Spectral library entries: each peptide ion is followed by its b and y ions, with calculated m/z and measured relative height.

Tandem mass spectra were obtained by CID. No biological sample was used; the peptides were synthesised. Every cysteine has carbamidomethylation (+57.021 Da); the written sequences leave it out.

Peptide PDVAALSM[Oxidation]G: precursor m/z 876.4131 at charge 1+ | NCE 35
(310.107,0.090) "y3"
(312.155,0.100) "b3"
(383.193,0.080) "b4"
(423.191,0.110) "y4"
(454.230,0.310) "b5"
(494.228,0.220) "y5"
(565.265,0.150) "y6"
(567.314,1.000) "b6"
(654.346,0.430) "b7"
(664.333,0.090) "y7"
(779.360,0.030) "y8"
(801.381,0.650) "b8"

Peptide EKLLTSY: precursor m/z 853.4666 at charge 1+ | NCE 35
(258.145,0.200) "b2"
(269.113,0.050) "y2"
(370.161,0.120) "y3"
(371.229,0.530) "b3"
(483.245,0.120) "y4"
(484.313,0.970) "b4"
(585.361,0.610) "b5"
(596.329,0.260) "y5"
(672.393,1.000) "b6"
(724.424,0.140) "y6"

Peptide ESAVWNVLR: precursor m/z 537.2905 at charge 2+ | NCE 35
(175.119,0.050) "y1"
(217.082,0.010) "b2"
(288.203,0.210) "y2"
(387.271,0.180) "y3"
(429.253,0.030) "y7^2+"
(472.769,0.060) "y8^2+"
(501.314,0.460) "y4"
(573.267,0.040) "b5"
(687.310,1.000) "b6"
(786.462,0.100) "y6"
(857.499,0.050) "y7"
(899.462,0.020) "b8"

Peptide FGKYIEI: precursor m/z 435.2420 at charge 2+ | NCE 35
(132.102,0.140) "y1"
(205.097,0.020) "b2"
(248.631,0.020) "b4^2+"
(261.145,0.070) "y2"
(333.192,0.040) "b3"
(369.695,0.250) "b6^2+"
(374.229,0.010) "y3"
(496.255,0.020) "b4"
(537.292,0.010) "y4"
(609.340,0.270) "b5"
(665.387,0.070) "y5"
(722.408,0.090) "y6"
(738.382,1.000) "b6"

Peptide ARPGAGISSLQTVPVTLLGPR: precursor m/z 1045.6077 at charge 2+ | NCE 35
(329.193,0.040) "y3"
(442.277,0.100) "y4"
(510.278,0.040) "b6"
(519.788,0.080) "b11^2+"
(526.827,0.040) "y10^2+"
(555.361,0.120) "y5"
(570.312,0.100) "b12^2+"
(619.846,0.040) "b13^2+"
(623.362,0.020) "b7"
(647.398,0.060) "y12^2+"
(656.409,0.120) "y6"
(668.373,0.060) "b14^2+"
(690.914,0.060) "y13^2+"
(710.394,0.080) "b8"
(717.907,0.060) "b15^2+"
(734.430,0.060) "y14^2+"
(755.477,0.400) "y7"
(768.431,0.060) "b16^2+"
(790.972,0.080) "y15^2+"
(797.426,0.180) "b9"
(819.483,0.080) "y16^2+"
(824.973,0.060) "b17^2+"
(852.530,1.000) "y8"
(855.001,0.120) "y17^2+"
(881.515,0.080) "b18^2+"
(883.512,0.120) "y18^2+"
(910.510,0.280) "b10"
(932.039,0.580) "y19^2+"
(951.599,0.340) "y9"
(958.552,0.180) "b20^2+"
(1010.089,0.280) "y20^2+"
(1052.646,0.340) "y10"
(1139.617,0.160) "b12"
(1180.705,0.340) "y11"
(1238.685,0.940) "b13"
(1293.789,0.300) "y12"
(1335.738,0.160) "b14"
(1380.821,0.320) "y13"
(1434.806,0.160) "b15"
(1467.853,0.540) "y14"
(1535.854,0.120) "b16"
(1580.937,0.100) "y15"
(1637.958,0.220) "y16"
(1648.938,0.180) "b17"
(1708.996,0.060) "y17"
(1762.022,0.280) "b18"
(1766.017,0.060) "y18"
(1819.044,0.300) "b19"
(1863.070,0.760) "y19"
(1916.096,0.120) "b20"

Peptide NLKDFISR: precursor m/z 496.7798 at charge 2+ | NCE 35
(175.119,0.037) "y1"
(228.134,0.111) "b2"
(262.151,0.074) "y2"
(356.229,0.019) "b3"
(375.235,0.130) "y3"
(383.216,0.648) "y6^2+"
(439.758,0.296) "y7^2+"
(471.256,0.259) "b4"
(522.303,0.389) "y4"
(618.325,0.037) "b5"
(637.330,1.000) "y5"
(731.409,0.037) "b6"
(765.425,0.778) "y6"

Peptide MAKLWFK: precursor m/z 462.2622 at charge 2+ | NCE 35
(147.113,0.120) "y1"
(203.085,0.200) "b2"
(294.181,0.200) "y2"
(331.180,0.080) "b3"
(361.223,0.390) "y5^2+"
(389.209,0.020) "b6^2+"
(396.742,0.310) "y6^2+"
(444.264,0.410) "b4"
(480.261,0.360) "y3"
(593.345,0.900) "y4"
(630.343,0.230) "b5"
(721.440,1.000) "y5"
(777.412,0.470) "b6"
(792.477,0.830) "y6"

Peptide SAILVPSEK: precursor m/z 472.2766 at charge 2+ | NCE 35
(159.076,0.080) "b2"
(272.160,0.430) "b3"
(363.187,0.020) "y3"
(385.245,0.400) "b4"
(393.242,0.970) "y7^2+"
(460.240,0.630) "y4"
(484.313,0.270) "b5"
(559.309,0.830) "y5"
(672.393,1.000) "y6"
(785.477,0.310) "y7"
(797.440,0.010) "b8"

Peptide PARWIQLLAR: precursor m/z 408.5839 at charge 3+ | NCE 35
(169.097,0.021) "b2"
(175.119,0.232) "y1"
(180.124,0.021) "y3^2+"
(236.666,0.032) "y4^2+"
(246.156,0.221) "y2"
(256.142,0.053) "b4^2+"
(300.695,0.063) "y5^2+"
(312.684,0.200) "b5^2+"
(325.198,0.053) "b3"
(357.237,0.042) "y6^2+"
(359.240,0.716) "y3"
(376.714,0.884) "b6^2+"
(433.256,0.211) "b7^2+"
(450.277,0.084) "y7^2+"
(472.324,1.000) "y4"
(489.798,0.042) "b8^2+"
(511.278,0.147) "b4"
(525.316,0.032) "b9^2+"
(528.327,0.411) "y8^2+"
(563.846,0.516) "y9^2+"
(600.383,0.274) "y5"
(624.362,0.211) "b5"
(752.420,0.116) "b6"
(865.504,0.042) "b7"

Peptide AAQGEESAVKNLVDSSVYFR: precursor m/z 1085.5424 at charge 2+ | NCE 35
(322.187,0.010) "y2"
(457.204,0.010) "b5"
(485.251,0.070) "y3"
(486.243,0.020) "b10^2+"
(584.319,0.050) "y4"
(586.247,0.040) "b6"
(664.354,0.010) "y11^2+"
(671.351,0.060) "y5"
(673.279,0.020) "b7"
(713.888,0.020) "y12^2+"
(744.316,0.080) "b8"
(758.383,1.000) "y6"
(792.923,0.030) "y14^2+"
(793.886,0.020) "b16^2+"
(843.384,0.160) "b9"
(857.444,0.070) "y15^2+"
(873.410,0.350) "y7"
(921.965,0.020) "y16^2+"
(924.952,0.010) "b18^2+"
(950.476,0.160) "y17^2+"
(971.479,0.030) "b10"
(972.479,0.270) "y8"
(998.487,0.010) "b19^2+"
(1014.505,0.070) "y18^2+"
(1050.024,0.040) "y19^2+"
(1198.606,0.100) "b12"
(1199.605,0.680) "y10"
(1297.675,0.100) "b13"
(1327.700,0.570) "y11"
(1412.702,0.540) "b14"
(1426.769,0.270) "y12"
(1497.806,0.140) "y13"
(1499.734,0.020) "b15"
(1584.838,0.180) "y14"
(1586.766,0.020) "b16"
(1685.834,0.030) "b17"
(1713.881,0.060) "y15"
(1848.897,0.030) "b18"
(1899.945,0.030) "y17"
(1995.966,0.030) "b19"

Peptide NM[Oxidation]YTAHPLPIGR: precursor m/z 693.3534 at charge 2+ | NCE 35
(232.140,0.020) "y2"
(262.086,0.040) "b2"
(395.240,0.020) "y7^2+"
(425.149,0.030) "b3"
(442.277,0.260) "y4"
(472.718,0.030) "b8^2+"
(481.283,0.020) "y9^2+"
(526.197,0.050) "b4"
(555.361,0.030) "y5"
(562.814,0.130) "y10^2+"
(597.234,0.030) "b5"
(636.332,0.060) "y11^2+"
(652.414,1.000) "y6"
(734.293,0.310) "b6"
(789.473,0.300) "y7"
(831.345,0.020) "b7"
(860.510,0.110) "y8"
(944.429,0.180) "b8"
(961.558,0.120) "y9"
(1124.621,0.110) "y10"
(1154.566,0.030) "b10"
(1211.588,0.020) "b11"

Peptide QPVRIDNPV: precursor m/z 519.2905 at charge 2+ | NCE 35
(215.139,1.000) "y2"
(329.182,0.200) "y3"
(444.209,0.133) "y4"
(460.751,0.133) "b8^2+"
(713.394,0.133) "y6"